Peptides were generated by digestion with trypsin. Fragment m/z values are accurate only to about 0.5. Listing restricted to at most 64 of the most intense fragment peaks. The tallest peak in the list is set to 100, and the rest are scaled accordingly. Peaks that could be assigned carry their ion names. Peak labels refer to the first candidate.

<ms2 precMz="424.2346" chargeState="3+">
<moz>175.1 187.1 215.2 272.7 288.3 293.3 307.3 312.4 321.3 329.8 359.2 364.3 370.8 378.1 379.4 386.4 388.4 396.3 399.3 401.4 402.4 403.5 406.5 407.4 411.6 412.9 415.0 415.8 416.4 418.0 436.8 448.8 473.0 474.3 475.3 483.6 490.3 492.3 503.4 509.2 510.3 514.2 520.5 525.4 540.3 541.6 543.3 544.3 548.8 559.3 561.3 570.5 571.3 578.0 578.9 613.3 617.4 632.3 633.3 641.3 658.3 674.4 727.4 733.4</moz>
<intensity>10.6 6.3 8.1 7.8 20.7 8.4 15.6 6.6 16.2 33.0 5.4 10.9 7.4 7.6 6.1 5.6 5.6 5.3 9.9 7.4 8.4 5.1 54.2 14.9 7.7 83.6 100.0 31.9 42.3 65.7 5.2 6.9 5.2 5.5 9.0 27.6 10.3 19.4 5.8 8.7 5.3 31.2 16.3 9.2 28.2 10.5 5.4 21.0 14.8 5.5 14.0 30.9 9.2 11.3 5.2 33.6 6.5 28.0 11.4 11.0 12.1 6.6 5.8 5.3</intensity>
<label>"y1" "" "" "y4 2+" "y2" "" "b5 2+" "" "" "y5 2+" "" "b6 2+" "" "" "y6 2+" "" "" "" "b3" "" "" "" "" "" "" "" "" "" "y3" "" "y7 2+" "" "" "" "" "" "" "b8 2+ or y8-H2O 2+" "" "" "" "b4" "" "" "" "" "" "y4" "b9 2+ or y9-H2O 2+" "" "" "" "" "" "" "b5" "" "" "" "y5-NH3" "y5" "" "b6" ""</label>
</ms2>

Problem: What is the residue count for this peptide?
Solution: Residue count: 10.

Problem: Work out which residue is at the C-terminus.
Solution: Arginine, written R.

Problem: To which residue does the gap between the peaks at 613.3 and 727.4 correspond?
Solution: The two peaks differ by 114.1; this matches asparagine (N), residue mass 114.0.

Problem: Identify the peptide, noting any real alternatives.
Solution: RLEDVNQQLR
Certainty: very strong

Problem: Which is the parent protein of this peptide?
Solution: Ribosome-binding protein 1 (CGI_10004563, K1PHS4), residues 446 to 455; the same sequence is also encoded elsewhere (other genes: 2).

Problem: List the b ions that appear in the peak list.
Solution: b3, b4, b5 and b6.

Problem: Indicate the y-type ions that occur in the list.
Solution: y1, y2, y3, y4, y5, y6 and y7.

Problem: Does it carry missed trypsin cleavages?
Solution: n = 1; after R1.